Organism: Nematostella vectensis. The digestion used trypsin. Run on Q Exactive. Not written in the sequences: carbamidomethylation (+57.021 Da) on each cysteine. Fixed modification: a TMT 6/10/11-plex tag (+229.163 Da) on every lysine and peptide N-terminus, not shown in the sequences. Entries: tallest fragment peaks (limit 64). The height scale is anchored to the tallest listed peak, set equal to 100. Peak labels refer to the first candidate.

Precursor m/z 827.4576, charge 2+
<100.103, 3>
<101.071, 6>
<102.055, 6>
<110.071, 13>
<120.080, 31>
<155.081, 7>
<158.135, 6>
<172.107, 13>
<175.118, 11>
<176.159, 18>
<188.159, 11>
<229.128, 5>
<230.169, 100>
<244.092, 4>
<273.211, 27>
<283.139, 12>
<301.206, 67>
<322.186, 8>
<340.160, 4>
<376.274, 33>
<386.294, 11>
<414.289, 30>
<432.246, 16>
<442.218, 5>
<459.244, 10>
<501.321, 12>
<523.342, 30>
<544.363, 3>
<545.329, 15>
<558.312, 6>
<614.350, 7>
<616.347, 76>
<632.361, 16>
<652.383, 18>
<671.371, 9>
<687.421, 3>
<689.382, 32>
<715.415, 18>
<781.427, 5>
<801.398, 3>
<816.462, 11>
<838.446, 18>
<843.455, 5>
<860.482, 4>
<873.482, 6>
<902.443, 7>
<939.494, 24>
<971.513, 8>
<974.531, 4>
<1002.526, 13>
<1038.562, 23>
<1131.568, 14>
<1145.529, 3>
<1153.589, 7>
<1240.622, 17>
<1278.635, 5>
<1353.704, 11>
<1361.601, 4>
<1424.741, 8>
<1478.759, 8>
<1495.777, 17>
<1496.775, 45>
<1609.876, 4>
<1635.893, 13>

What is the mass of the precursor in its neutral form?
First m/z − 1.00728, then × 2: 1652.901 Da.

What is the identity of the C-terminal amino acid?
Lysine (K)

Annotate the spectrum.
376.274 (y1 +K), 523.342 (y2 +F), 652.383 (y3 +E), 781.427 (y4 +E), 838.446 (y5 +G), 939.494 (y6 +T), 1038.562 (y7 +V), 1153.589 (y8 +D), 1240.622 (y9 +S), 1353.704 (y10 +L), 301.206 (b1 +A), 414.289 (b2 +L), 501.321 (b3 +S), 616.347 (b4 +D), 715.415 (b5 +V), 816.462 (b6 +T), 873.482 (b7 +G), 1002.526 (b8 +E), 1131.568 (b9 +E), 1278.635 (b10 +F), 273.211 (a1), 386.294 (a2), 687.421 (a5), 974.531 (a8), 102.055 (imm. E), 120.080 (imm. F), 230.169 (tag ion)

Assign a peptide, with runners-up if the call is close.
ALSDVTGEEFK, 99%

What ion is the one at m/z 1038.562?
m/z 1038.562 is y7: the last 7 residues (VTGEEFK), charge 1+.

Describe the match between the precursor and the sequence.
The error is -1.2 ppm, given a calculated m/z of 827.4586.